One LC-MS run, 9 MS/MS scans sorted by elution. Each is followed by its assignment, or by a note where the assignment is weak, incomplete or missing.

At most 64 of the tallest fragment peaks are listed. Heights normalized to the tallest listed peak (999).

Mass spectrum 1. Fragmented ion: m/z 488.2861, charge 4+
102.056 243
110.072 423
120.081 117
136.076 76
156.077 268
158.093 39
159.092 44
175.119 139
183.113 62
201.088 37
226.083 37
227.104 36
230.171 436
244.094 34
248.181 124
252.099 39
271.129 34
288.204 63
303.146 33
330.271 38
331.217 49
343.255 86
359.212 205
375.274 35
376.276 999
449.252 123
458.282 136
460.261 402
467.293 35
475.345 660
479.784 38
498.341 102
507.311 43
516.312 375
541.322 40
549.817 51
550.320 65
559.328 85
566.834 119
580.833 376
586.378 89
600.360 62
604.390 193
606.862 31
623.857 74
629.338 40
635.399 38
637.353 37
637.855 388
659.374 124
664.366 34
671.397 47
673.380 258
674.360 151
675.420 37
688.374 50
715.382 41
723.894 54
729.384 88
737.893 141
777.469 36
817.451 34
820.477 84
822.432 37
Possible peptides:
- (+229.16)-IDTDK(+229.16)ENAEVK(+229.16) isolated at M+1 (very high)
Peak assignments: imm(E) 102.056 | internal-AE 201.088 | internal-EN-H2O 226.083 | whole tag 230.171 | internal-EN 244.094 | b1 343.255 | y1 376.276 | b2 458.282 | y2 475.345 | b5-H2O++ 507.311 | b5++ 516.312 | b3-H2O 541.322 | b3 559.328 | b6++ 580.833 | y3-H2O 586.378 | y3 604.390 | b7-NH3++ 629.338 | b7++ 637.855 | b8-H2O++ 664.366 | b8++ 673.380 | b4 674.360 | y4 675.420 | b9-NH3++ 729.384 | b9++ 737.893

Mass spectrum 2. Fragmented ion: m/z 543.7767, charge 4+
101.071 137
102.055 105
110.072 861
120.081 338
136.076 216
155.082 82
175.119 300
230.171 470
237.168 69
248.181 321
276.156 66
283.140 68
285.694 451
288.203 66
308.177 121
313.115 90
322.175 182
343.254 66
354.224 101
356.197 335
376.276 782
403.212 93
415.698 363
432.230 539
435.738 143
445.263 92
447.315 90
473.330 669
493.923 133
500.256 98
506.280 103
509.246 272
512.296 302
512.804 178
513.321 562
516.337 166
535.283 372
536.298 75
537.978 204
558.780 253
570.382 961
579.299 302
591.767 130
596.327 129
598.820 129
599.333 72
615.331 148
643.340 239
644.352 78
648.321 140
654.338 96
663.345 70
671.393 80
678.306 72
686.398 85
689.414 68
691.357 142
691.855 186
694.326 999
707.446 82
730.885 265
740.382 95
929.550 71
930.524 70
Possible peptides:
- (+229.16)-SDFDPGQDT(-18.01)YQHPPK(+229.16) (low)
- (+229.16)-SDFDPGQD(-18.01)TYQHPPK(+229.16) (very low)
The peaks do not settle the modification site.
Peak assignments for the first candidate: imm(Q) 101.071 | imm(H) 110.072 | imm(F) 120.081 | imm(Y) 136.076 | internal-PG 155.082 | whole tag 230.171 | y2++ 237.168 | internal-PGQ 283.140 | y3++ 285.694 | y4++ 354.224 | y1 376.276 | b2 432.230 | y2 473.330 | y3 570.382 | b3 579.299 | y8++ 598.820 | y9-NH3++ 654.338 | y10++ 691.357 | y10++ 13C 691.855 | b4 694.326 | y4 707.446 | y11-H2O++ 730.885

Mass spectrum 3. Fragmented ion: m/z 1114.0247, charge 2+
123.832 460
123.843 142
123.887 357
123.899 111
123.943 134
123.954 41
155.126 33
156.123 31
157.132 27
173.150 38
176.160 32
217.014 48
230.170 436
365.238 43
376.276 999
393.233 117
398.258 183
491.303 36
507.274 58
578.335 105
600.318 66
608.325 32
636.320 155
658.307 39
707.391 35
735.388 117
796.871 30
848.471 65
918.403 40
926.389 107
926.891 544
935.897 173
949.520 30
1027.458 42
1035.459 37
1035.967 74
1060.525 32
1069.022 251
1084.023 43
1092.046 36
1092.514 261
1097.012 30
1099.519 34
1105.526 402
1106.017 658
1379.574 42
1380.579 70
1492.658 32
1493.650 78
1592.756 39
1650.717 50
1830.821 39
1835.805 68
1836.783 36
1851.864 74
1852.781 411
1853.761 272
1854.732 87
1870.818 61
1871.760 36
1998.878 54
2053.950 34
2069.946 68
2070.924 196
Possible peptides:
- (+229.16)-YNEVLTQC(+57.02)C(+57.02)TESDK(+229.16), carrying a sodium ion in place of a proton (+21.982 Da) at an undetermined site (high)
Peak assignments: whole tag 230.170 | a1 365.238 | y1 376.276 | b1 393.233 | y2 491.303 | b2 507.274 | y3 578.335 | a3 608.325 | b3 636.320 | a4 707.391 | b4 735.388 | b5 848.471 | b6 949.520 | y9 1379.574 | y9 13C 1380.579 | y10 1492.658

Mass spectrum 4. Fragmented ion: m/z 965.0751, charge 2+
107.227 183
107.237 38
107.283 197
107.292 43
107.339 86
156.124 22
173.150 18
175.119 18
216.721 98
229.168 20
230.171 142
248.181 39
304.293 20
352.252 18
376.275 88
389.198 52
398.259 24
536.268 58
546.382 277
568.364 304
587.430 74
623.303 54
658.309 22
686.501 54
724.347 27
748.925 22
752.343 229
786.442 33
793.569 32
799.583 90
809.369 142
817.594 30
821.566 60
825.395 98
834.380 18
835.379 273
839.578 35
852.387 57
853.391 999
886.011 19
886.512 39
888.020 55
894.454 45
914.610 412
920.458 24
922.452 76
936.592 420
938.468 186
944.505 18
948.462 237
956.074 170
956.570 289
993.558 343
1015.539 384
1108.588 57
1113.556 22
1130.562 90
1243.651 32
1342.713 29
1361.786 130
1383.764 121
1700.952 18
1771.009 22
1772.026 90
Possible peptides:
- (+229.16)-K(+229.16)VINAFDDGLK(+229.16) with a sodium ion in place of a proton (+21.982 Da); the site is not settled (low)
Peak assignments: whole tag 230.171 | y1 376.275 | y3 546.382 | b1 587.430 | b2 686.501 | b3 799.583 | prec-H2O++ 956.074 | prec-NH3++ 956.570 | y8-NH3 1113.556 | y8 1130.562 | y9 1243.651 | y10 1342.713 | b8 1383.764

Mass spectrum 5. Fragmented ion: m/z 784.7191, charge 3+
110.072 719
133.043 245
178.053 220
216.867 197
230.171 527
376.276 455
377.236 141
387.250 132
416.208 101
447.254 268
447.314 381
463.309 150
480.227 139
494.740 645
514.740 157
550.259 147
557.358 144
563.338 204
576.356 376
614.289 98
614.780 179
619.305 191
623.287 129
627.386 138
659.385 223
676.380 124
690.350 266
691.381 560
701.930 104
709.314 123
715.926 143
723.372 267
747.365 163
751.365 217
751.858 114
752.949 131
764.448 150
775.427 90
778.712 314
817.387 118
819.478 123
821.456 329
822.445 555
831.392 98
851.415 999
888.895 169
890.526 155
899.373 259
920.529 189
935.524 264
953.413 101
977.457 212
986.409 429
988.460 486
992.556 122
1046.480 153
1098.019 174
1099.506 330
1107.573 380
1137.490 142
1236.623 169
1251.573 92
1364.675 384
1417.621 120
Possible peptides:
- (+229.16)-FSVC(+57.02)VLGDQ(+0.98)QHC(+57.02)DEAK(+229.16) (high)
- (+229.16)-FSVC(+57.02)VLGDQQ(+0.98)HC(+57.02)DEAK(+229.16) (very low)
The peaks do not settle the modification site.
Peak assignments for the first candidate: imm(H) 110.072 | imm(C(cam)) 133.043 | whole tag 230.171 | y1 376.276 | b1 377.236 | y2 447.314 | y6++ 494.740 | y7-NH3++ 550.259 | b3 563.338 | y3 576.356 | y8-H2O++ 614.289 | y8-NH3++ 614.780 | y8++ 623.287 | y4 691.381 | y10++ 709.314 | b4 723.372 | b11++ 751.365 | prec-H2O+++ 778.712 | b5 822.445 | b12++ 831.392 | y5 851.415 | b13++ 888.895 | b6 935.524 | b14++ 953.413 | y6 988.460 | b7 992.556 | y7-NH3 1099.506 | b8 1107.573 | b9 1236.623 | b10 1364.675 | y10 1417.621

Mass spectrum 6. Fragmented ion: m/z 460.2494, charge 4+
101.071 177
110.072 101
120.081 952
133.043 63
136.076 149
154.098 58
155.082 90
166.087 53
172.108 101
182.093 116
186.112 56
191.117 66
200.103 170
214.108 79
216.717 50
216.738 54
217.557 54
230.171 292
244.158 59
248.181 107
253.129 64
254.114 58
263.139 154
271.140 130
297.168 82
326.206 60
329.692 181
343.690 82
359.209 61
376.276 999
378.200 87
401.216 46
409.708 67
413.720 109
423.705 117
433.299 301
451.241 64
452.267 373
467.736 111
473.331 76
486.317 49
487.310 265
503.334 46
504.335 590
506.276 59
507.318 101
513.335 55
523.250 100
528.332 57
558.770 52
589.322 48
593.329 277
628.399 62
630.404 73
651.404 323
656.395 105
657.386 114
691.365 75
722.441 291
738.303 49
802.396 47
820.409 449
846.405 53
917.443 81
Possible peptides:
- (+229.16)-EFT(-18.01)PC(+57.02)AQAAFQK(+229.16) (high)
Peak assignments: imm(Q) 101.071 | imm(F) 120.081 | imm(C(cam)) 133.043 | internal-AQ-CO 172.108 | internal-AQ 200.103 | whole tag 230.171 | y2-NH3++ 244.158 | internal-AQA 271.140 | y3++ 326.206 | b1 359.209 | y1 376.276 | y2-NH3 487.310 | y2 504.335 | b2 506.276 | b3 589.322 | y3 651.404 | y4 722.441 | b5 846.405 | b6 917.443

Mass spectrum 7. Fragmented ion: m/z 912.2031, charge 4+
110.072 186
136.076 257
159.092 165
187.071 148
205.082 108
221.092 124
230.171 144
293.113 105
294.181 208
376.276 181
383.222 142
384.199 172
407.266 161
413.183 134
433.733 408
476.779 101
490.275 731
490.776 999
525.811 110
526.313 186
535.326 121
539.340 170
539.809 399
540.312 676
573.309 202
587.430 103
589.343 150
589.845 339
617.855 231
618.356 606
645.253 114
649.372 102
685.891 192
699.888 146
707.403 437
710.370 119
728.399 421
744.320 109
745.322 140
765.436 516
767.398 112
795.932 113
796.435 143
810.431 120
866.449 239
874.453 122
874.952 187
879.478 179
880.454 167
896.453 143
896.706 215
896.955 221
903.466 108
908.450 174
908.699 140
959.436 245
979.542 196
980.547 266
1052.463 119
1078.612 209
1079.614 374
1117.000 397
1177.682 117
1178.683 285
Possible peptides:
- (+229.16)-K(+229.16)PED(-18.01)WDEEM(+15.99)DGEWEPPVIQNPEYK(+229.16) (very low)
- (+229.16)-K(+229.16)PEDWDEEM(+15.99)D(-18.01)GEWEPPVIQNPEYK(+229.16) (very low)
- (+229.16)-K(+229.16)PEDWD(-18.01)EEM(+15.99)DGEWEPPVIQNPEYK(+229.16) (very low)
- (+229.16)-K(+229.16)PEDWDEEM(+15.99)DGE(-18.01)WEPPVIQNPEYK(+229.16) (very low)
The peaks do not settle the modification site.
Peak assignments for the first candidate: imm(Y) 136.076 | imm(W) 159.092 | whole tag 230.171 | internal-PPV 294.181 | y1 376.276 | y4++ 383.222 | b3++ 407.266 | internal-WEP 413.183 | internal-PPVIQ 535.326 | y2 539.340 | b5-H2O++ 539.809 | b1 587.430 | internal-PPVIQN 649.372 | y10++ 707.403 | y4 765.436 | y5 879.478 | b12++ 959.436 | b5-H2O 1078.612 | b14++ 1117.000

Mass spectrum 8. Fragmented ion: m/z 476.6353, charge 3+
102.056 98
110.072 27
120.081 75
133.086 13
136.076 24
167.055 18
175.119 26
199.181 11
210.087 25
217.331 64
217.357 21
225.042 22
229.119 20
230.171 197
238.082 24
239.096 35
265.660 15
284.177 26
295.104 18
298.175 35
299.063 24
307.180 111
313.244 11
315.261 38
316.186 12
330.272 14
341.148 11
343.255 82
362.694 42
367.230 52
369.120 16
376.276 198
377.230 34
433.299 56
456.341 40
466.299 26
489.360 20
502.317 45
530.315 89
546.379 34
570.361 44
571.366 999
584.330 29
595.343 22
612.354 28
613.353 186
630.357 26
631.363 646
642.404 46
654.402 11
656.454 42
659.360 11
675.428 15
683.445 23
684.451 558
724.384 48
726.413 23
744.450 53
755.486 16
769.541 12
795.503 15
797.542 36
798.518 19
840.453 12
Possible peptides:
- (+229.16)-ILDLIES(-18.01)GK(+229.16) (moderate)
- (+229.16)-ILDLIE(-18.01)SGK(+229.16) (very low)
The peaks do not settle the modification site.
Peak assignments for the first candidate: imm(E) 102.056 | internal-LD 229.119 | whole tag 230.171 | y4-H2O++ 307.180 | a1 315.261 | y4++ 316.186 | b1 343.255 | y1 376.276 | y2 433.299 | b2 456.341 | y3 502.317 | b3 571.366 | y4-H2O 613.353 | y4 631.363 | a4 656.454 | b4 684.451 | y5 744.450 | a5 769.541 | b5 797.542

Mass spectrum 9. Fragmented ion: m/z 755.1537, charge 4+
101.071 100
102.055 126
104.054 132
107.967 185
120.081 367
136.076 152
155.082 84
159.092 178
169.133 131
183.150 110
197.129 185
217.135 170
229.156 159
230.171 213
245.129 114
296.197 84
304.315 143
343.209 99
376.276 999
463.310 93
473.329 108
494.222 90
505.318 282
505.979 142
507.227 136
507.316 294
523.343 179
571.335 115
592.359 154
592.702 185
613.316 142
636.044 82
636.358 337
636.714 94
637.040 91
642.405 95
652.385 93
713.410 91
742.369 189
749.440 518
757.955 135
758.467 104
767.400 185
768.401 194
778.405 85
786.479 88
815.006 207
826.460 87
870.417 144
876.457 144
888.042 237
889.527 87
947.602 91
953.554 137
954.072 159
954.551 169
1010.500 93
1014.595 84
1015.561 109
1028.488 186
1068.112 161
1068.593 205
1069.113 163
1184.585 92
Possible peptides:
- (+229.16)-GYYEQTGVGPLPVVLFNGM(+15.99)PFEK(+229.16) isolated at M+1 (low)
- (+229.16)-GYYEQTGVGPLPVVLFN(+0.98)GM(+15.99)PFEK(+229.16) (very low)
- (+229.16)-GYYEQTGVGP(+15.99)LPVVLFNGMPFEK(+229.16) isolated at M+1 (very low)
- (+229.16)-GYYEQTGVGPLP(+15.99)VVLFNGMPFEK(+229.16) isolated at M+1 (very low)
Peak assignments for the first candidate: imm(Q) 101.071 | imm(E) 102.055 | imm(M) 104.054 | imm(F) 120.081 | imm(Y) 136.076 | whole tag 230.171 | internal-PVV 296.197 | y1 376.276 | y2 505.318 | b3 613.316 | y3 652.385 | b4 742.369 | y4 749.440 | b5 870.417 | b7 1028.488 | b9 1184.585

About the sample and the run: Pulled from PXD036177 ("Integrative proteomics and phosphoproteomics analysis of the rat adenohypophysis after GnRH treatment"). Organism: Rattus norvegicus. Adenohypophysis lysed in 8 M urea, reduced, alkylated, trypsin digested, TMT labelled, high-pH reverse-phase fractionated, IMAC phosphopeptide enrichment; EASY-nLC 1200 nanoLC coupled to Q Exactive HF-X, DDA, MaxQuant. The sample: material: adenohypophysis; multiplexed conditions: negative control and GnRH (gonadorelin) treated. The digestion used trypsin. Spectra were acquired by HCD fragmentation.